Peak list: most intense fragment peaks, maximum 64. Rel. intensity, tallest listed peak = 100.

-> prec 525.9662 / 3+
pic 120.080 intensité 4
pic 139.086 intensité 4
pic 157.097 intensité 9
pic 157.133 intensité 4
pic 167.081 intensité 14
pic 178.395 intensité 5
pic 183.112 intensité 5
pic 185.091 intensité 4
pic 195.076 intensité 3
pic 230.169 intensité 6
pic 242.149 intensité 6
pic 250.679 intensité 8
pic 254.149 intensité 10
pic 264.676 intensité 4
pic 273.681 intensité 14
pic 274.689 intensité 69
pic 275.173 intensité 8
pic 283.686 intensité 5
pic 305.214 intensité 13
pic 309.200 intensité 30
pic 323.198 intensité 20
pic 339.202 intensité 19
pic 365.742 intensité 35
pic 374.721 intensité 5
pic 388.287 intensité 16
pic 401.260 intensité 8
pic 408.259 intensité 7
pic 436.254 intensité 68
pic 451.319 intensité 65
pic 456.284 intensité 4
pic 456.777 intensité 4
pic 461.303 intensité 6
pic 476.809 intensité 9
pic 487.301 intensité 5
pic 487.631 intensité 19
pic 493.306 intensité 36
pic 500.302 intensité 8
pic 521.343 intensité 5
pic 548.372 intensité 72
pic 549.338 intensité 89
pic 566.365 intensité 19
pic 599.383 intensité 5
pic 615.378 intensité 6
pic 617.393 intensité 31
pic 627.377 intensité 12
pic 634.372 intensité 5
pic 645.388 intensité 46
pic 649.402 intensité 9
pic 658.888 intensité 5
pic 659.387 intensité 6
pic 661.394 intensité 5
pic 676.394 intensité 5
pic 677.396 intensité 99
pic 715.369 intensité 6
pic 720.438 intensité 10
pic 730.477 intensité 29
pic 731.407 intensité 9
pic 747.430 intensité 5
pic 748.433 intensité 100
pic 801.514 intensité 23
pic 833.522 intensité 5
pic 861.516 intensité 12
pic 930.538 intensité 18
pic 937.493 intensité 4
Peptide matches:
1) (+304.21)-MLQAIS(+79.97)PK(+304.21) - 70%
2) (+304.21)-MLQALS(+79.97)PK(+304.21) - 25%
Precursor neutral mass: 1574.877 Da
Labelled peaks, assuming the first:
* 242.149 = LQ internal
* 274.689 = y2^2
* 305.214 = tag ion
* 309.200 = y3-98^2
* 365.742 = y4-98^2
* 401.260 = y5-98^2
* 408.259 = a1
* 436.254 = b1
* 451.319 = y1
* 493.306 = parent-98^3
* 521.343 = a2
* 548.372 = y2
* 549.338 = b2
* 617.393 = y3-98
* 649.402 = a3
* 659.387 = b3-18
* 677.396 = b3
* 715.369 = y3
* 720.438 = a4
* 730.477 = y4-98
* 731.407 = b4-17
* 748.433 = b4
* 801.514 = y5-98
* 833.522 = a5
* 861.516 = b5
* 930.538 = b6-98

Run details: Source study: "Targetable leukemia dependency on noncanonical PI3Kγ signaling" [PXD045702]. The material is from Homo sapiens. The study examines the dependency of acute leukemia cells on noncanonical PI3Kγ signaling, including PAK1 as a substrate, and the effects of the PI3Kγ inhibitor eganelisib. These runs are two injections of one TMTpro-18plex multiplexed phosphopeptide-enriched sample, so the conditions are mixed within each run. Sample conditions: extract: phosphopeptide enrichment (Fe-NTA). The digesting enzyme was trypsin. The instrument was Orbitrap Fusion Lumos, and the fragmentation method was HCD.